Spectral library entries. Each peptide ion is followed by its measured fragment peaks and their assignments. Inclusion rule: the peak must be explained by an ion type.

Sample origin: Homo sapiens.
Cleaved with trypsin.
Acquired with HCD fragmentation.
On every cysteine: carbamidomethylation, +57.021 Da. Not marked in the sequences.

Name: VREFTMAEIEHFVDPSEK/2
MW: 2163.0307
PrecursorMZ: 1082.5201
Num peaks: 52
110.0712 12 immonium H
120.0806 2 immonium F
129.1019 3 y1-H2O+
147.1123 3 y1+
167.0811 2 internal-PS-H2O
185.0915 3 internal-PS
239.1493 4 b2-NH3+
249.0970 2 internal-EH-H2O
256.1759 2 b2+
258.1437 5 y2-H2O+
267.1078 2 internal-EH
276.1543 7 y2+
285.1337 2 internal-HF
296.1228 6 internal-PSE-H2O
314.1329 6 internal-PSE
345.1755 3 y3-H2O+
363.1858 9 y3+
385.2186 2 b3+
442.2279 11 y4-H2O+
460.2382 100 y4+
499.2281 5 internal-HFVD
575.2649 12 y5+
672.3218 13 b11++
674.3329 6 y6+
745.8553 8 b12++
764.3727 2 b6+
795.3914 4 b13++
795.8914 5 b13++ isotope
821.4009 7 y7+
835.4108 3 b7+
852.9026 21 b14++
853.4043 25 b14++ isotope
935.9391 2 b16-H2O++
958.4583 7 y8+
964.4520 11 b8+
1009.4675 3 b17++
1009.9676 5 b17++ isotope
1049.5411 2 a9+
1073.5140 4 p-H2O++
1074.0140 6 p-NH3++
1077.5360 6 b9+
1087.5017 3 y9+
1178.5831 4 a10+
1206.5774 20 b10+
1315.6387 2 a11+
1343.6361 7 b11+
1462.7083 4 a12+
1490.7020 5 b12+
1561.7782 4 a13+
1589.7726 6 b13+
1704.7976 27 b14+
1705.8007 32 b14+ isotope
Certainty: secure, 99%